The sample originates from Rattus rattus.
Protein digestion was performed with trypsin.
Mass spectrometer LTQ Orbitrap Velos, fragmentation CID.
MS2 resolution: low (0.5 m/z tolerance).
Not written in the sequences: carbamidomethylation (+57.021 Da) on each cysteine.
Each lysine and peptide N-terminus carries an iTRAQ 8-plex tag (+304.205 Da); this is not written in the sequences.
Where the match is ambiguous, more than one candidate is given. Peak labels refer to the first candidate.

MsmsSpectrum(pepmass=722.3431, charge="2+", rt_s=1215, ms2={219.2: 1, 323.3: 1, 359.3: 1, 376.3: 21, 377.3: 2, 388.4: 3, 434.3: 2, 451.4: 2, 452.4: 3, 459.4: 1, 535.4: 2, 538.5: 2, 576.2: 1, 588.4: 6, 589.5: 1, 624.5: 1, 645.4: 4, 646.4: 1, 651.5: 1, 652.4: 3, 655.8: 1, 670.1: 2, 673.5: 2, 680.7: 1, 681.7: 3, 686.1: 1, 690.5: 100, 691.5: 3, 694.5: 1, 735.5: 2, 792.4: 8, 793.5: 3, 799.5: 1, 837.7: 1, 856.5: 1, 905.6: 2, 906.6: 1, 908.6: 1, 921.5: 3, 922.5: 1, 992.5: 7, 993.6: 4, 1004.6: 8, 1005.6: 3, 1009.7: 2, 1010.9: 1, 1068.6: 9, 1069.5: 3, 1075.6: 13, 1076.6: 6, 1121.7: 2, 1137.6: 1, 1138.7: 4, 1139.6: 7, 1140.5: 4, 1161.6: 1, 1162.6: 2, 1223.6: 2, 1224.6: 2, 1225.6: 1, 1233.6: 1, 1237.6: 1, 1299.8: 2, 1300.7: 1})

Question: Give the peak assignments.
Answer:
376.3: y4
588.4: y6 +PD
645.4: y7 +G
792.4: y8 +F
921.5: y9 +E
992.5: y10 +A
452.4: b1 +M[Oxidation]
652.4: b3 +AE
1068.6: b7
377.3: y4 13C
589.5: y6 13C
646.4: y7 13C
793.5: y8 13C
922.5: y9 13C
993.6: y10 13C
1069.5: b7 13C

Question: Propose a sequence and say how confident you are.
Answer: M[Oxidation]AEFGPDSGGR
Confidence in the match: almost certain, 99%
Other candidates: none in contention